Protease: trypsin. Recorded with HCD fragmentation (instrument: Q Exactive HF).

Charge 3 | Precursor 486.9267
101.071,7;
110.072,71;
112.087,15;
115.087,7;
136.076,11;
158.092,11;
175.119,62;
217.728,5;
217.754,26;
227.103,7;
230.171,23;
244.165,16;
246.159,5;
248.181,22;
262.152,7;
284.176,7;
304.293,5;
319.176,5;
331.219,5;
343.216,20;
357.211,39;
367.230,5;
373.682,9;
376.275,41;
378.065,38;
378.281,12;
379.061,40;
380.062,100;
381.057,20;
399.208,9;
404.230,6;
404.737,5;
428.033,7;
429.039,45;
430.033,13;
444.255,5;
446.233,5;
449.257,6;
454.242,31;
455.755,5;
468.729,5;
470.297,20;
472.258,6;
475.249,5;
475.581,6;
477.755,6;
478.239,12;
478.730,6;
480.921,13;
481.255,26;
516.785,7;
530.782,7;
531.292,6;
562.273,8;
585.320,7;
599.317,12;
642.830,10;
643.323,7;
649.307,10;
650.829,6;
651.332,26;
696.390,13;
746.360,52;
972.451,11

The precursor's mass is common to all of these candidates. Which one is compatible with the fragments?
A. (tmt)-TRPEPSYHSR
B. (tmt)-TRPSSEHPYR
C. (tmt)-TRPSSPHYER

A
Count of matched b and y ions: 15 for A, 5 for B and 5 for C.

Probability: 0.99
Fragment annotation: y1 (175.119) | y2 (262.152) | y3 (399.208) | y4 (562.273) | y5 (649.307) | y6 (746.360) | y6 2+ (373.682) | y8 (972.451) | b1 (331.219) | b2 2+ (244.165) | b4 2+ (357.211) | b6 2+ (449.257) | b7 2+ (530.782) | b8 2+ (599.317) | b9 2+ (642.830) | y1-NH3 (158.092) | b2-NH3 (470.297) | b3-NH3 2+ (284.176) | b4-NH3 (696.390) | p-H2O 3+ (480.921) | p-NH3 3+ (481.255) | internal-PE (227.103) | imm. H (110.072) | imm. R-NH3 (112.087) | imm. Y (136.076) | tag ion (230.171)